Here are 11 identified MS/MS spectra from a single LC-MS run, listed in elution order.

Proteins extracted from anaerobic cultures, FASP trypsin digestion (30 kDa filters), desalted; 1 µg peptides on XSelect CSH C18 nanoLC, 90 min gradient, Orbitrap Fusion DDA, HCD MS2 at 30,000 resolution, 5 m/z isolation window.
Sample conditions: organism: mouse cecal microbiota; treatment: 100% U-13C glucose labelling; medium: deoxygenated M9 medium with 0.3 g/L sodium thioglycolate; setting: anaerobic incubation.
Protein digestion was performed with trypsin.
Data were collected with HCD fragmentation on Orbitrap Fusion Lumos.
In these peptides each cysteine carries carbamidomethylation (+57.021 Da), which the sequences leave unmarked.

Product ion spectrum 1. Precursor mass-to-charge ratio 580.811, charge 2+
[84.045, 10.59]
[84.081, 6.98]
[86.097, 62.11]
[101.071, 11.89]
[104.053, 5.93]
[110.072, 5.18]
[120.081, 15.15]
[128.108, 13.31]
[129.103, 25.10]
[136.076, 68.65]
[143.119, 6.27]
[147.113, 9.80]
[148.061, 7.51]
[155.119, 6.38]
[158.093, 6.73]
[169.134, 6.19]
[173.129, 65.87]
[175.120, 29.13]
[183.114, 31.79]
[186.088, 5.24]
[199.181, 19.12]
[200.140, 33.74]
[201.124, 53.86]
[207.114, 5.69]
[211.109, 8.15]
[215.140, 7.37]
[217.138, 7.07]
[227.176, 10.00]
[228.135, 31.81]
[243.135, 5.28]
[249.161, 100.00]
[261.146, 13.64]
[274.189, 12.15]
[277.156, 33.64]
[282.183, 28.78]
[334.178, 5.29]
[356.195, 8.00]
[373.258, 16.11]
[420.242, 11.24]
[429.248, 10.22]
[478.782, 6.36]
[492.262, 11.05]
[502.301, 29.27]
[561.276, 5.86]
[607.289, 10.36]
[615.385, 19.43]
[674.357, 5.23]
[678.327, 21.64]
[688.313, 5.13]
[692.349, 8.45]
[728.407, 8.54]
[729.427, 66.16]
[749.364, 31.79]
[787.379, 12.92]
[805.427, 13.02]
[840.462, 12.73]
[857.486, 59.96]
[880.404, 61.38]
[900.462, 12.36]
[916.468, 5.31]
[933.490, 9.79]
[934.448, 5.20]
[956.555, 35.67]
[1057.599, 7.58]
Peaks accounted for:
  84.045 E-H2O immonium
  84.081 K-NH3 immonium
  86.097 L/I immonium
  101.071 Q immonium
  129.103 y1-H2O
  147.113 y1
  200.140 a2
  211.109 b2-NH3
  228.135 b2
  356.195 b3
  692.349 y6
  805.427 y7
  916.468 y8-NH3
  933.490 y8
Possible identities:
- NLQIEDITSK: 90%

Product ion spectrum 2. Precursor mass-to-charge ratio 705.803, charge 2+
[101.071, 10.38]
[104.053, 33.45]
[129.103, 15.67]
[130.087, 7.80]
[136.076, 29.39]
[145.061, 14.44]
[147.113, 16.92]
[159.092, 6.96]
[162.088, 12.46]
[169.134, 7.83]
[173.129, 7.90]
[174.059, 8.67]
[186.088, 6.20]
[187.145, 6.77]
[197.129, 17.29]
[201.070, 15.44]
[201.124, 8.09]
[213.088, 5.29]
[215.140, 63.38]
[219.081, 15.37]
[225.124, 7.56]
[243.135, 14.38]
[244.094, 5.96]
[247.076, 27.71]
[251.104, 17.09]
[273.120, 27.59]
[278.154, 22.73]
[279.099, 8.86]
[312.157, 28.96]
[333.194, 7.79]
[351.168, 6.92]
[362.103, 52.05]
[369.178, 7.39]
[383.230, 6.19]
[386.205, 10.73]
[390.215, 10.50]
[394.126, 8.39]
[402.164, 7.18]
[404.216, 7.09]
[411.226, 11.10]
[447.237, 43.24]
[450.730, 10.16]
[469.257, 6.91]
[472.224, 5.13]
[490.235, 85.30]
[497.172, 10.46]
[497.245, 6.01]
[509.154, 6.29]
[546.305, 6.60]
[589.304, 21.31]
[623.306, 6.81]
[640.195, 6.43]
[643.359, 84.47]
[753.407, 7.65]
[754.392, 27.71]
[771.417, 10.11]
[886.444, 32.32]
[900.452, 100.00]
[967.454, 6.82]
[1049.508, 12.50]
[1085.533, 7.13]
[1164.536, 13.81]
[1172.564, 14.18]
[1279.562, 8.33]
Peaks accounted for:
  101.071 Q immonium
  104.053 M immonium
  129.103 y1-H2O
  130.087 y1-NH3
  136.076 Y immonium
  147.113 y1
  159.092 W immonium
  169.134 int. PV-CO
  197.129 int. PV
  219.081 a2
  244.094 int. DQ
  247.076 b2
  251.104 int. DY-CO
  279.099 int. DY
  333.194 y2
  362.103 b3
  390.215 y3
  394.126 int. DDY
  447.237 y4
  509.154 int. DDYD
  546.305 y5
  640.195 b5
  643.359 y6
  754.392 y7-NH3
  771.417 y7
  886.444 y8
  1049.508 y9
  1164.536 y10
  1279.562 y11
Possible identities:
- MDDYDQPVGGWK: 99%

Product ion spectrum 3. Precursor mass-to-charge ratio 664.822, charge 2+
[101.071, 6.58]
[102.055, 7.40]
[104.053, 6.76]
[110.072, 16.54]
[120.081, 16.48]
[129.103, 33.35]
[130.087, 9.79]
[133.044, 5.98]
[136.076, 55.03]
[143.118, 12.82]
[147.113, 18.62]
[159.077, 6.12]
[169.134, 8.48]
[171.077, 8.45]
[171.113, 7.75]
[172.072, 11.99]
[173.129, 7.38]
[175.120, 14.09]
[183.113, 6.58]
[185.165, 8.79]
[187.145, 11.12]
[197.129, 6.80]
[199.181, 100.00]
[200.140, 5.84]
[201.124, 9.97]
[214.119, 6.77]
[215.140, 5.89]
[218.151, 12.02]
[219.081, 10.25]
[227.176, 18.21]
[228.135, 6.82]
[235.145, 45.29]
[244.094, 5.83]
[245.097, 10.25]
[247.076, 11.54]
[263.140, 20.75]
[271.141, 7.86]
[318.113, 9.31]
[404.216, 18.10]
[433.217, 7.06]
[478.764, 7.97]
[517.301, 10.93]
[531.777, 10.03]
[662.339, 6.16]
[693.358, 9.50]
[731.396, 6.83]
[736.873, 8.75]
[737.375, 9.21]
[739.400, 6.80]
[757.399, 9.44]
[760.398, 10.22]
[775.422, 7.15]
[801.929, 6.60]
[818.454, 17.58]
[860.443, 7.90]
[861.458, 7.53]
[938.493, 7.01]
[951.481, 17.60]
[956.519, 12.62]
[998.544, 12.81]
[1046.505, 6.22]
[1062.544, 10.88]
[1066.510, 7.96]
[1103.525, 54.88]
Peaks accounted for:
  120.081 F immonium
  129.103 y1-H2O
  130.087 y1-NH3
  136.076 Y immonium
  147.113 y1
  235.145 a2
  263.140 b2
  739.400 y7
  951.481 y9
  1066.510 y10
Possible identities:
- YVDPDTGFISSK: 90%

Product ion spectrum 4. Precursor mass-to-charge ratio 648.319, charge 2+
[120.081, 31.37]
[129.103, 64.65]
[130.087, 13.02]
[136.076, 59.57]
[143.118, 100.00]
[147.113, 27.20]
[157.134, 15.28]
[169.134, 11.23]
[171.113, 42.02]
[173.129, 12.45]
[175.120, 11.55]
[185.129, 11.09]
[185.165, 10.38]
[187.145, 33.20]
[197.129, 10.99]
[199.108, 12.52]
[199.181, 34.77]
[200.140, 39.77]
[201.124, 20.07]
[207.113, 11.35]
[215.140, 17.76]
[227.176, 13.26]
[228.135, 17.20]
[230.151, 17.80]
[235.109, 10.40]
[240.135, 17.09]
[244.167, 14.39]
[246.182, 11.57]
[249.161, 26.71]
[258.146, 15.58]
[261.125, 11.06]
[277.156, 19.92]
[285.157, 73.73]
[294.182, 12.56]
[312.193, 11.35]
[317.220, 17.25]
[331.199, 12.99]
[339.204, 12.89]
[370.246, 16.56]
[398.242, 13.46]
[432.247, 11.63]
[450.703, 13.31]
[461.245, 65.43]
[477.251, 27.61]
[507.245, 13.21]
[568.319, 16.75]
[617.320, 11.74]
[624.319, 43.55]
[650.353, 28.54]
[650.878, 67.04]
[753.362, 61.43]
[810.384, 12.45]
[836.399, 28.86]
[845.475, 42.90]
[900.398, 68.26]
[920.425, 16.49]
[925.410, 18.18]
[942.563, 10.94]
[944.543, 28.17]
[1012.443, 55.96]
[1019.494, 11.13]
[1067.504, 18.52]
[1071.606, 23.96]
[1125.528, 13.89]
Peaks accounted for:
  120.081 F immonium
  129.103 y1-H2O
  130.087 y1-NH3
  143.118 a2
  147.113 y1
  171.113 b2
  244.167 y2
  331.199 y3
  432.247 y4
  650.353 y6
  810.384 y7
  925.410 y8
  1012.443 y9
  1125.528 y10
Possible identities:
- GIISDCAFTSPK: 99%

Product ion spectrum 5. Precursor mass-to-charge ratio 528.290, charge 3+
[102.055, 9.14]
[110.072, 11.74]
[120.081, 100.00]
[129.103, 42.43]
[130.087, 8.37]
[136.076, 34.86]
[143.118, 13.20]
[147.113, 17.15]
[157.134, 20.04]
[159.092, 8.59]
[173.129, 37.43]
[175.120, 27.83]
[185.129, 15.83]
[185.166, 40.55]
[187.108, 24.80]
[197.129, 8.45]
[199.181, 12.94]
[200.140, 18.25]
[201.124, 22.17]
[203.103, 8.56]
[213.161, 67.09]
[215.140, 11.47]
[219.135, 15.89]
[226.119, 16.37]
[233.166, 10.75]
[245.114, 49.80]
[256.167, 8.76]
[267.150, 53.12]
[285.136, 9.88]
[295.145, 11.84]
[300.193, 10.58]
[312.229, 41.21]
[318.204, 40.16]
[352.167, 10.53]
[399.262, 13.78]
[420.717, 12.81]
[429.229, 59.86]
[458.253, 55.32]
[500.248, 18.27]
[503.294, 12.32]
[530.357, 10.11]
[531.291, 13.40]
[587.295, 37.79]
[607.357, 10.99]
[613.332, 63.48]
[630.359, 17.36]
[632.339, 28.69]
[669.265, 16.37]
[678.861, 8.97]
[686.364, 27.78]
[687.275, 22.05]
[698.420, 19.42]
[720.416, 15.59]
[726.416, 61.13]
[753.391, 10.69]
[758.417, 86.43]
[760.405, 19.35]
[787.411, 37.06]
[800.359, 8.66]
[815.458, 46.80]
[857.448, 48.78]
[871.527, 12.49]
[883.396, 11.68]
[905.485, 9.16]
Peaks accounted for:
  102.055 E immonium
  175.120 y1
  420.717 y7-NH3++
  429.229 y7++
  500.248 b4
  503.294 y4
  613.332 b5
  632.339 y5
  698.420 a6
  726.416 b6
  760.405 y6
  857.448 y7
Possible identities:
- RDDLLLPQETLNR: 99%

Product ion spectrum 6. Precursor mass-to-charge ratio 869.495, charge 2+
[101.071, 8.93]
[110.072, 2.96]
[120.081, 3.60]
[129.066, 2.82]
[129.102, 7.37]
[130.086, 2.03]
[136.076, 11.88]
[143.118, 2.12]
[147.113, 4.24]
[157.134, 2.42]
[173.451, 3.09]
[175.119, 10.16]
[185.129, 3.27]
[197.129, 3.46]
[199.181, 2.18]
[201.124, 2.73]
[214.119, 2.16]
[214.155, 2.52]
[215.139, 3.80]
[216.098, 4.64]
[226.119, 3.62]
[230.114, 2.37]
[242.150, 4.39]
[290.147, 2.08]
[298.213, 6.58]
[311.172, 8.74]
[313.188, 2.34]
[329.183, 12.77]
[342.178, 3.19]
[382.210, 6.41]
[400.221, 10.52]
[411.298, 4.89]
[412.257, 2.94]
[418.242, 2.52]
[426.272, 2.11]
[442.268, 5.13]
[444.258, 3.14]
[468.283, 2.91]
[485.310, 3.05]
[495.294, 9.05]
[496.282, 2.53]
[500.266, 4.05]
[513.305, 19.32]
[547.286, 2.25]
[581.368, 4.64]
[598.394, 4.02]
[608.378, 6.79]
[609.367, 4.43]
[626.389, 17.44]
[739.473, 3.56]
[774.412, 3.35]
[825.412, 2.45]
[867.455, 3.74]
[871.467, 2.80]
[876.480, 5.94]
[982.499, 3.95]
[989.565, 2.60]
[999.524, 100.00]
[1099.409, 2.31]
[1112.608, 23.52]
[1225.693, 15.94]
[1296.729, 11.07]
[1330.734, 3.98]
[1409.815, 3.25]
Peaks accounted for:
  101.071 Q immonium
  129.066 int. GA
  157.134 int. LA-CO
  175.119 y1
  185.129 int. LA
  201.124 b2
  214.155 int. QL-CO
  216.098 int. SQ
  226.119 int. PQ
  242.150 int. QL
  290.147 y2
  298.213 int. LAL
  311.172 b3-H2O
  313.188 int. QLA
  329.183 b3
  400.221 int. SQLA
  411.298 int. LALL
  418.242 y3
  426.272 int. QLAL
  442.268 b4
  485.310 a5
  495.294 b5-H2O
  496.282 b5-NH3
  500.266 y9++
  513.305 b5
  547.286 y4
  598.394 a6
  608.378 b6-H2O
  609.367 b6-NH3
  626.389 b6
  739.473 b7
  774.412 y7
  982.499 y9-NH3
  999.524 y9
  1112.608 y10
  1225.693 y11
  1296.729 y12
  1409.815 y13
Possible identities:
- ISQLALLPQGAVEKDR: 99%

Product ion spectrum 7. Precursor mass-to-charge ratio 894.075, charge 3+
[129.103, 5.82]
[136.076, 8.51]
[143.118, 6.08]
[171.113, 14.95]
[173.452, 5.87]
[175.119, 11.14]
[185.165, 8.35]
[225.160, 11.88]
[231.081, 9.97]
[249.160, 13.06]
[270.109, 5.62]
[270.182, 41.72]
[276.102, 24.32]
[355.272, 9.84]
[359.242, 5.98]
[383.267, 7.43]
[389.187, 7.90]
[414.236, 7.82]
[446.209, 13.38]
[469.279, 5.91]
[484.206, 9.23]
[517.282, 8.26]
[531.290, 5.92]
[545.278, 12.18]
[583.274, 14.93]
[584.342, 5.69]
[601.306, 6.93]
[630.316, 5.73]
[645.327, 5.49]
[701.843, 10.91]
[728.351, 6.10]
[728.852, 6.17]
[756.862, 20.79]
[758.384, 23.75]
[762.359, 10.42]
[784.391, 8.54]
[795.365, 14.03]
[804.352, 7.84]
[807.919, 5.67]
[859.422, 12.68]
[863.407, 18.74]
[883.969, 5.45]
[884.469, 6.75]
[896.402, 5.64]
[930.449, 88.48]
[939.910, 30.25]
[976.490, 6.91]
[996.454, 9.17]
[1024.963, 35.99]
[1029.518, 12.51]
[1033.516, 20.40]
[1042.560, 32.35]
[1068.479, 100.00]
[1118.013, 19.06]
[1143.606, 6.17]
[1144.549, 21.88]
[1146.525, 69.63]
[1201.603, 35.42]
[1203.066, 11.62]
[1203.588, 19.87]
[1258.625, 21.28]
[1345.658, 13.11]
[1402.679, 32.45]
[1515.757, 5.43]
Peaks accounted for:
  175.119 y1
  276.102 b3
  389.187 b4
  446.209 b5
  517.282 a6
  545.278 b6
  795.365 y14++
  804.352 y7
  896.402 y16++
  939.910 y17++
  996.454 y18++
  1024.963 y19++
  1068.479 y20++
  1118.013 y21++
  1146.525 y22++
  1203.066 y23++
Possible identities:
- SGMLGVSGISSDSRDIENAAEEGNER: 90%
Probable second peptide in the scan: VAVIGSGPAGLTCAGDLAR/2 at m/z 892.97, with b2 171.113, b3 270.182, y3 359.242, b4 383.267, y5 531.290, b7 584.342, y7 762.359, y8 863.407, y9 976.490, y10 1033.516, y12 1201.603, y13 1258.625, y14 1345.658, y15 1402.679, y16 1515.757

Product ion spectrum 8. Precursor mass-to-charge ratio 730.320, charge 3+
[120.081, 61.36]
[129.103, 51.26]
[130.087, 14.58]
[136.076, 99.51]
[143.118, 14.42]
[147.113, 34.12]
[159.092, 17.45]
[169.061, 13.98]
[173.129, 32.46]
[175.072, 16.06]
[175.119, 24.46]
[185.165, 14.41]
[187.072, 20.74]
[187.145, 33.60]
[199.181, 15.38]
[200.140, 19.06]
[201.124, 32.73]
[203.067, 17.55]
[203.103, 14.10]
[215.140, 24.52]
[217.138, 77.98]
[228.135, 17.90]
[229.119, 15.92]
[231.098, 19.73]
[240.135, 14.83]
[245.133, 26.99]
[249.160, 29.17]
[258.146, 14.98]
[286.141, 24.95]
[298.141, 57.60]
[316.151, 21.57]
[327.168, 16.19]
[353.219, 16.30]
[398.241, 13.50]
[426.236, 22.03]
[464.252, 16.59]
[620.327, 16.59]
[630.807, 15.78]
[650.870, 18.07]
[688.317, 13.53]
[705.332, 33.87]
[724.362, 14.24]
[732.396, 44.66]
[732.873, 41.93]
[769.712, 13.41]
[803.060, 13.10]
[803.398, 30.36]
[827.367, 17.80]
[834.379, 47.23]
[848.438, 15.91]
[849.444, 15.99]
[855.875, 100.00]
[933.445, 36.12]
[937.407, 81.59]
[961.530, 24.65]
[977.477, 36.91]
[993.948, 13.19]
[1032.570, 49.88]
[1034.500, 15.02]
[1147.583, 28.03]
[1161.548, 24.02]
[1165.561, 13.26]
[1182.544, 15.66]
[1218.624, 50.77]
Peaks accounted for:
  120.081 F immonium
  129.103 y1-H2O
  130.087 y1-NH3
  136.076 Y immonium
  147.113 y1
  175.072 a2
  203.067 b2
  258.146 y2-NH3
  298.141 b3-H2O
  316.151 b3
  630.807 y10++
  688.317 y11++
  827.367 y13++
  855.875 y14++
  937.407 y15++
  993.948 y16++
Possible identities:
- DSLYGYDDDGERFAYFQK: 90%

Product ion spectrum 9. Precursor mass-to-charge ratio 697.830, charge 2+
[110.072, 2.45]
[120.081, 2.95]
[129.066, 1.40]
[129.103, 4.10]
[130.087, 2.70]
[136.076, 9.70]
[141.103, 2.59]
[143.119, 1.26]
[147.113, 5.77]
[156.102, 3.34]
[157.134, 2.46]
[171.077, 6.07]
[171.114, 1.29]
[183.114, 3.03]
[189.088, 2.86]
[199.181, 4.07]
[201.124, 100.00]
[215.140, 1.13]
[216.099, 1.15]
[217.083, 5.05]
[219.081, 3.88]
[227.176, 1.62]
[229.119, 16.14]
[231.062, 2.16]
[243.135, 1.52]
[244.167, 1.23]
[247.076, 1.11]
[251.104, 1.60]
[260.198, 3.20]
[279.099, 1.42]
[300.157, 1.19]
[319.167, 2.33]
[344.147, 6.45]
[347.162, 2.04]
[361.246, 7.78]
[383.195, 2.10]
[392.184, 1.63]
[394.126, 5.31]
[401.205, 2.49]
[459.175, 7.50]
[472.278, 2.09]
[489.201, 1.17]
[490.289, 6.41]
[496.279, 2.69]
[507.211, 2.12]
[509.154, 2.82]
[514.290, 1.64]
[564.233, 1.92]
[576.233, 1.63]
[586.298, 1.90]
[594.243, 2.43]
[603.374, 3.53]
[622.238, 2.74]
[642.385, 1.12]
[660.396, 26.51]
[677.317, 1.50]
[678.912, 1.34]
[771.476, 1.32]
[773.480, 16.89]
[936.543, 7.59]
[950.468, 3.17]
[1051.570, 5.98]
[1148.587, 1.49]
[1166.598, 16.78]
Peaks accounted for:
  120.081 F immonium
  129.103 y1-H2O
  130.087 y1-NH3
  147.113 y1
  189.088 a2
  217.083 b2
  950.468 y8
Possible identities:
- TDIDPFEAIMDK: 90%
Probable second peptide in the scan: DIDDYLGLETLK/2 at m/z 697.86, with b2 229.119, y2 260.198, b3 344.147, y3 361.246, b4 459.175, y4 490.289, y5 603.374, b5 622.238, y6 660.396, y7 773.480, y8 936.543, y9 1051.570, y10 1166.598

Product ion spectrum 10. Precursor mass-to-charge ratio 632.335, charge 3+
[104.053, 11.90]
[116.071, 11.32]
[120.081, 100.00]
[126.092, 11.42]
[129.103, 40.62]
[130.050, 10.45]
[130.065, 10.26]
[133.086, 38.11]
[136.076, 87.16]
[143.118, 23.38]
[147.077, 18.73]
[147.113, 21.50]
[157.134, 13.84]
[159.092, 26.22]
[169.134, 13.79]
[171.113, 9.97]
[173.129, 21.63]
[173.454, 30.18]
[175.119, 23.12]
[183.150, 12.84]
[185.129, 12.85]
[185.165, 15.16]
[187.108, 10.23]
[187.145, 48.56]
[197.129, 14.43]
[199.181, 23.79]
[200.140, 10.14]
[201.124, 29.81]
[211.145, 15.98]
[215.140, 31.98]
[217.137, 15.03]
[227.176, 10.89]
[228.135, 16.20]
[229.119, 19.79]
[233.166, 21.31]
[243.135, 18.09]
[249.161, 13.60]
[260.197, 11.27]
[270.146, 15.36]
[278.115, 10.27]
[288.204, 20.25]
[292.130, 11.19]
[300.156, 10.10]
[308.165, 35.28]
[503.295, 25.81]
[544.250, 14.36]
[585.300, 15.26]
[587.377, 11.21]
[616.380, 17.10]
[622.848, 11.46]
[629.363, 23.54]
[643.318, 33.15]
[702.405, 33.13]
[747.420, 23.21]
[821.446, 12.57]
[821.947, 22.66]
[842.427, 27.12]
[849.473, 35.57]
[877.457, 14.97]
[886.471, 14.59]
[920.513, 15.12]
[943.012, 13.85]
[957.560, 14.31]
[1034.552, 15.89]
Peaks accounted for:
  120.081 F immonium
  129.103 y1-H2O
  136.076 Y immonium
  147.113 y1
  585.300 b6
  587.377 y5
  702.405 y6
  849.473 y7
  920.513 y8
  1034.552 y9
Possible identities:
- GTAQNILYNAFDIVEVK: 90%

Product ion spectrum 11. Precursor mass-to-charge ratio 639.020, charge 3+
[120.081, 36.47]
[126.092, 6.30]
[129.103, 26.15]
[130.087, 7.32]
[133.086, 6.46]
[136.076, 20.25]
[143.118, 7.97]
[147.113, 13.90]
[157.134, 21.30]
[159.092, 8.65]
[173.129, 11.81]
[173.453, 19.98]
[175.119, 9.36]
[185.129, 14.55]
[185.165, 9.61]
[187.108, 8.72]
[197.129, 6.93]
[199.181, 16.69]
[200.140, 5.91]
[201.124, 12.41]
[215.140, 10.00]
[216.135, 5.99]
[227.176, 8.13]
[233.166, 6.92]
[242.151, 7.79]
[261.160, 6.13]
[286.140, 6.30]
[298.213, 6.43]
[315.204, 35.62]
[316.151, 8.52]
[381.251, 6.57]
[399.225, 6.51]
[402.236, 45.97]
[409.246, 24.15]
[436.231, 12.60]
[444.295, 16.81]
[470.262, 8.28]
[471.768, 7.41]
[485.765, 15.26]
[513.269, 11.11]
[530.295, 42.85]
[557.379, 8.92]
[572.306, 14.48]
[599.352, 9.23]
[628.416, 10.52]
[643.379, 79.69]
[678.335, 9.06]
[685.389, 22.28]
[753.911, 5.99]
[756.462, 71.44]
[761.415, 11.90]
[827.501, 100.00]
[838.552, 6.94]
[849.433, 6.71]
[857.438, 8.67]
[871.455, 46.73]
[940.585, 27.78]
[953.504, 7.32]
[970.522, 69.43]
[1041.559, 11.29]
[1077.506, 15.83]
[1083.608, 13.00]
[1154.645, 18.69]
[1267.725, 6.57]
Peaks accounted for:
  175.119 y1
  197.129 a2
  381.251 a4
  409.246 b4
  444.295 y4
  557.379 y5
  628.416 y6
  753.911 y14++
  838.552 y8
  1077.506 b10
Possible identities:
- (-17.03)-QLALMDGHDLPLALGVIR: 90%